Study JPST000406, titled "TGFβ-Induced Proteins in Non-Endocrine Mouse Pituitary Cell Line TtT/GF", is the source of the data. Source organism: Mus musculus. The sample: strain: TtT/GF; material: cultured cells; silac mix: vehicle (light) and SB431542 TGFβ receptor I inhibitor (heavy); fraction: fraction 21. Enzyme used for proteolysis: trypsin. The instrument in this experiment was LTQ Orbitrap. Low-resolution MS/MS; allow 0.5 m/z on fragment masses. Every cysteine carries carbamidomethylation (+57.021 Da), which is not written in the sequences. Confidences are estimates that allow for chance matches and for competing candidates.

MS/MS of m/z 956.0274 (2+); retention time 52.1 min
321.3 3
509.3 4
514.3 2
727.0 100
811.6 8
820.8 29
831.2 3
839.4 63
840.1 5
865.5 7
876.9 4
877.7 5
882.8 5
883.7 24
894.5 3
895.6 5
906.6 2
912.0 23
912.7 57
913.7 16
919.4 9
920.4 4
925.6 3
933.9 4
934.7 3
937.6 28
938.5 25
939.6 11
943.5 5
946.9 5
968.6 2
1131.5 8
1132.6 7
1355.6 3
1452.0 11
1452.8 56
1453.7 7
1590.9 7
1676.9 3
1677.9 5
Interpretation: VK[+6.0201]PQPPLSDAYLSGMPAK[+6.0201] - 90%
Mass error: +1.5 ppm
Intensity explained: 45%
Bonds covered: 7 of 17
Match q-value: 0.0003
Neutral mass: 1910.040 Da
Stretches of unproven order: P3-Q4, P6-D9, A10-S13, G14-M15, P16-K18
Fragment annotation:
321.3,y3
509.3,y5
727.0,y14++
839.4,y16++
906.6,y17++
925.6,y9-H2O
943.5,y9
968.6,b9
1355.6,y13
1452.8,y14
1453.7,y14 isotope
1590.9,b15
1677.9,y16